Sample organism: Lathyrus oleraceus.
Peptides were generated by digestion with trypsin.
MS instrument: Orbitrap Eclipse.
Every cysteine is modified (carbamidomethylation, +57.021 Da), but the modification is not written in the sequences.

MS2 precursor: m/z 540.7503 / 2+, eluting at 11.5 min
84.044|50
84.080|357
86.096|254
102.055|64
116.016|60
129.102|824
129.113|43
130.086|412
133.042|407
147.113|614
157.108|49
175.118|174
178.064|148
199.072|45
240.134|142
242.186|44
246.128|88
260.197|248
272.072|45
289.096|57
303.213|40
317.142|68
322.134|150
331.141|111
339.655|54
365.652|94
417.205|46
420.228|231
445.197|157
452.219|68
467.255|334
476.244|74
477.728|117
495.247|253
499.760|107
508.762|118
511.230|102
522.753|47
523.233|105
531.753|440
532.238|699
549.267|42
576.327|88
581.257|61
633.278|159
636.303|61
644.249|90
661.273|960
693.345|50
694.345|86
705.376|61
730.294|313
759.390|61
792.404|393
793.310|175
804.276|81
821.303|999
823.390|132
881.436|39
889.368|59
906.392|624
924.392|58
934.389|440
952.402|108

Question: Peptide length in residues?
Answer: It contains 8 residues.

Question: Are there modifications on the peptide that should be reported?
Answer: No, nothing to report.

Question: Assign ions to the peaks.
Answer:
m/z 147.11: y1 +K
m/z 260.20: y2 +L
m/z 420.23: y3 +C
m/z 549.27: y4 +E
m/z 636.30: y5 +S
m/z 924.39: y7 +CQ
m/z 317.14: b2 +RC
m/z 445.20: b3 +Q
m/z 661.27: b5 +SE
m/z 331.14: b5²⁺
m/z 821.30: b6 +C
m/z 934.39: b7 +L
m/z 129.10: y1-H2O
m/z 130.09: y1-NH3
m/z 242.19: y2-H2O
m/z 644.25: b5-NH3
m/z 322.13: b5-H2O²⁺
m/z 804.28: b6-NH3
m/z 129.11: a1
m/z 417.21: a3
m/z 633.28: a5
m/z 793.31: a6
m/z 906.39: a7
m/z 289.10: int(CQ)
m/z 84.04: Imm-E-H2O
m/z 84.08: Imm-K-NH3
m/z 86.10: Imm-L/I
m/z 102.06: Imm-E
m/z 133.04: Imm-C(cam)

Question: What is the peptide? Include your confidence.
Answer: RCQSECLK [0.99]

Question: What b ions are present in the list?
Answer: b2, b3, b5, b6 and b7.

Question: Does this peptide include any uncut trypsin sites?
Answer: Cleavage was missed after R1, for a total of 1.

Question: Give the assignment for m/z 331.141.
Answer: At m/z 331.141: b5²⁺, corresponding to the first 5 residues (RCQSE), charge 2+.

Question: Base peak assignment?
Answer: The peak at m/z 821.303 is b6: the first 6 residues (RCQSEC), charge 1+.